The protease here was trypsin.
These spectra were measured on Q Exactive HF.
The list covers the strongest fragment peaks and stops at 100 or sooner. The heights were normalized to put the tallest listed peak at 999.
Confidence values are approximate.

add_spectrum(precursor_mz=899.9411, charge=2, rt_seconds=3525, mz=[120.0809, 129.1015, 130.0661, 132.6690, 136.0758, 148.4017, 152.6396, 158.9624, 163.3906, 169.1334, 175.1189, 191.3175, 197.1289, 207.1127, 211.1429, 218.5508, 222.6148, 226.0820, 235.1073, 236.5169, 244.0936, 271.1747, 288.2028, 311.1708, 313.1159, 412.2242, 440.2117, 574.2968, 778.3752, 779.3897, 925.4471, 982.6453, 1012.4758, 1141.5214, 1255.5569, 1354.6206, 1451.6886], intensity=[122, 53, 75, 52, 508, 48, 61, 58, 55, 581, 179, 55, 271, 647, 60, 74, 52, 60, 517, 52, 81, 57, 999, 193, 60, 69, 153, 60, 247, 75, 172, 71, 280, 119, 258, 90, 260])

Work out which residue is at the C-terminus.
Arginine, R.

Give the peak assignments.
y1 +R = 175.1189; y2 +L = 288.2028; y5 +NGD = 574.2968; y7 +GF = 778.3752; y8 +F = 925.4471; y9 +S = 1012.4758; y10 +E = 1141.5214; y11 +N = 1255.5569; y12 +V = 1354.6206; y13 +P = 1451.6886; b2 +AY = 235.1073; y2-NH3 = 271.1747; a2 = 207.1127; internal PV-CO = 169.1334; internal PV = 197.1289; internal LP = 211.1429; internal NE-H2O = 226.0820; internal NE = 244.0936; internal PVN = 311.1708; internal PVNE = 440.2117; immonium F = 120.0809; immonium Y = 136.0758

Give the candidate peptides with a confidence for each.
AYLPVNESFGFNGDLR
Assignment confidence: 0.99